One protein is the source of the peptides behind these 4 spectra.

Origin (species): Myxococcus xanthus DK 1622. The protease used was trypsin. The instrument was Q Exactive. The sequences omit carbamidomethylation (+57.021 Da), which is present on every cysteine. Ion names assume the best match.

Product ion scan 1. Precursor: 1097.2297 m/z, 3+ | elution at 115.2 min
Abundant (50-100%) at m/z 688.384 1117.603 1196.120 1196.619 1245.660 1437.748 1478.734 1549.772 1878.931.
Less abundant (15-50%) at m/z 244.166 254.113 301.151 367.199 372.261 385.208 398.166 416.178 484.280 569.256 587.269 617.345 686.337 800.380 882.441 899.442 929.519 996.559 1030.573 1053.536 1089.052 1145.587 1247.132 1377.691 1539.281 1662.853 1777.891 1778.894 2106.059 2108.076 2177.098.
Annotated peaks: 244.166 (y2), 372.261 (y3), 617.345 (y6), 688.384 (y7), 929.519 (y10), 1030.573 (y11), 1117.603 (y12), 1377.691 (y14), 1478.734 (y15), 1549.772 (y16), 1662.853 (y17), 1777.891 (y18), 1878.931 (y19), 2106.059 (y21), 1053.536 (y21^2), 2177.098 (y22), 1089.052 (y22^2), 1145.587 (y23^2), 1196.120 (y24^2), 1245.660 (y25^2), 1437.748 (y29^2), 301.151 (b3), 416.178 (b4), 800.380 (b8), 899.442 (b9), 398.166 (b4-H2O), 385.208 (internal PSSL), 484.280 (internal PSSLV), 1196.619 (y24^2+i), 1778.894 (y18+i)
Proposed peptide: NVSDPSSLVTLANLTDLATMESTGAIAGGMKPK
Certainty: 0.99

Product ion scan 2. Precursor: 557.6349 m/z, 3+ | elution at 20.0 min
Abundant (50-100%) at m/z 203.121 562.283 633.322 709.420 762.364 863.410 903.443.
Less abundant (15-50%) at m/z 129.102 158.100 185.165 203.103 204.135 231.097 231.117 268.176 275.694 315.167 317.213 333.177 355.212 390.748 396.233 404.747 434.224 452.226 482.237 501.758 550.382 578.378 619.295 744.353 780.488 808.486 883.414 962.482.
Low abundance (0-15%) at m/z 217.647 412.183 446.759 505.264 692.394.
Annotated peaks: 204.135 (y2), 333.177 (y3), 434.224 (y4), 505.264 (y5), 562.283 (y6), 633.322 (y7), 762.364 (y8), 863.410 (y9), 962.482 (y10), 578.378 (b5), 709.420 (b6), 355.212 (b6^2), 808.486 (b7), 404.747 (b7^2), 129.102 (y1-H2O), 315.167 (y3-H2O), 744.353 (y8-H2O), 268.176 (b2-NH3), 692.394 (b6-NH3), 396.233 (b7-NH3^2), 446.759 (b8-NH3^2), 550.382 (a5), 780.488 (a7), 203.103 (internal TE-CO), 203.121 (internal VM-CO), 231.097 (internal TE), 231.117 (internal VM)
Proposed peptide: KRPPVMVTEAGATEGK
Certainty: 0.99

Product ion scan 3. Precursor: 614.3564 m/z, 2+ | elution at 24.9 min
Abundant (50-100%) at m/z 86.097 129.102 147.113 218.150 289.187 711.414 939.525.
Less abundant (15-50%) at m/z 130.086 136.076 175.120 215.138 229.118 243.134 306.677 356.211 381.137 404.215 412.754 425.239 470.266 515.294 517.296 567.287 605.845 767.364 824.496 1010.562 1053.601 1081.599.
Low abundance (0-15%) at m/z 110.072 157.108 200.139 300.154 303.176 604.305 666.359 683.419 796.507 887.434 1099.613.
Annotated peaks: 147.113 (y1), 218.150 (y2), 289.187 (y3), 404.215 (y4), 517.296 (y5), 515.294 (b5), 306.677 (b6^2), 711.414 (b7), 356.211 (b7^2), 824.496 (b8), 412.754 (b8^2), 939.525 (b9), 470.266 (b9^2), 1010.562 (b10), 1081.599 (b11), 129.102 (y1-H2O), 130.086 (y1-NH3), 200.139 (y2-H2O), 1053.601 (y11-H2O), 683.419 (a7), 796.507 (a8), 605.845 (p-NH3^2), 229.118 (internal LD), 300.154 (internal LDA), 425.239 (internal PVLD), 86.097 (imm L/I)
Proposed peptide: RVTSAPVLDAAK
Certainty: 0.99

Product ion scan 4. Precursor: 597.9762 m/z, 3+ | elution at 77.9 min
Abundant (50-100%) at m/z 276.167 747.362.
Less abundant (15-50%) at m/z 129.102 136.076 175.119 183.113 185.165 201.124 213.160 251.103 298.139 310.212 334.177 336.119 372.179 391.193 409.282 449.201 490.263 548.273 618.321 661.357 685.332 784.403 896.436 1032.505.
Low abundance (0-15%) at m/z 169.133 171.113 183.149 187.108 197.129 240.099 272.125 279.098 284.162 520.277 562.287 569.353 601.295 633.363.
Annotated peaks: 175.119 (y1), 276.167 (y2), 391.193 (y3), 490.263 (y4), 618.321 (y5), 747.362 (y6), 1032.505 (y9), 213.160 (b2), 548.273 (b5), 661.357 (b6), 601.295 (y5-NH3), 185.165 (a2), 520.277 (a5), 633.363 (a6), 171.113 (internal GL), 251.103 (internal DY-CO), 272.125 (internal VGD), 279.098 (internal DY), 334.177 (internal YGL), 336.119 (internal DYG), 449.201 (internal DYGL), 136.076 (imm Y)
Proposed peptide: LVDYGLVGDIEQVDTR
Certainty: 0.99

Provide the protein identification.
Acetylglutamate kinase (argB, Q1D264).

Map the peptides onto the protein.
RVTSAPVLDAAK (86-97), KRPPVMVTEAGATEGK (134-149), LVDYGLVGDIEQVDTR (150-165), NVSDPSSLVTLANLTDLATMESTGAIAGGMKPK (223-255).

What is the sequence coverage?
77 of its 308 residues (25%).